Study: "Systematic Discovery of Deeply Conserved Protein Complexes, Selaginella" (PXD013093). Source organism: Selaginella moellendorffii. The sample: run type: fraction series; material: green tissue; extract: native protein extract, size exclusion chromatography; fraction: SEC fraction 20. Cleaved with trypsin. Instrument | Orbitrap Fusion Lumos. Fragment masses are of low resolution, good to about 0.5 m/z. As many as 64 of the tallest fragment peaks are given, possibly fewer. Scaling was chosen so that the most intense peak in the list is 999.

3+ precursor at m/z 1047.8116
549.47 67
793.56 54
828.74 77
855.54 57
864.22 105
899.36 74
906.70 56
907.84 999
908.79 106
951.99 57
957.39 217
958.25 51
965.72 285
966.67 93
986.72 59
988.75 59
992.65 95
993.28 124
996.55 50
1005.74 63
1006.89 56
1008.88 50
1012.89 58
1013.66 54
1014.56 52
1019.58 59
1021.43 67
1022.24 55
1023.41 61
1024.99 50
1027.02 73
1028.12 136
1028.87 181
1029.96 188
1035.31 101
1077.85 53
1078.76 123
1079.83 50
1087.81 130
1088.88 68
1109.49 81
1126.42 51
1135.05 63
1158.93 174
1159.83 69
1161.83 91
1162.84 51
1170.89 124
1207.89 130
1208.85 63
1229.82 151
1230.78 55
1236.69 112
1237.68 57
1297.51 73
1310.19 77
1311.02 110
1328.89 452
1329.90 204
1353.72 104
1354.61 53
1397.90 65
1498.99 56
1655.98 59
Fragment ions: 549.47 [y5] | 793.56 [y7 +MI] | 965.72 [y9 +GD] | 1078.76 [y10 +I] | 1207.89 [y11 +E] | 1655.98 [y15] | 828.74 [y15++] | 864.22 [y16++ +A] | 907.84 [y17++ +S] | 957.39 [y18++ +V] | 992.65 [y19++ +A] | 1028.12 [y20++ +A] | 1077.85 [y21++ +V] | 1170.89 [y23++ +AD] | 988.75 [b9] | 1087.81 [b10 +V] | 1158.93 [b11 +A] | 1229.82 [b12 +A] | 1328.89 [b13 +V] | 1297.51 [b25++] | 1126.42 [y22-H2O++] | 1161.83 [y23-H2O++] | 966.67 [y9 13C] | 1079.83 [y10 13C] | 1088.88 [b10 13C] | 1159.83 [b11 13C] | 1208.85 [y11 13C] | 1230.78 [b12 13C] | 1329.90 [b13 13C]
Sequence: EVEDSELADVAAVSAGNNYEIGDMIAEAMK [firm, 99%]
Modified residues: none | Chemical formula: C131H209N33O52S2 | Monoisotopic mass: 3140.4166 Da | Bonds covered: 13 of 29 | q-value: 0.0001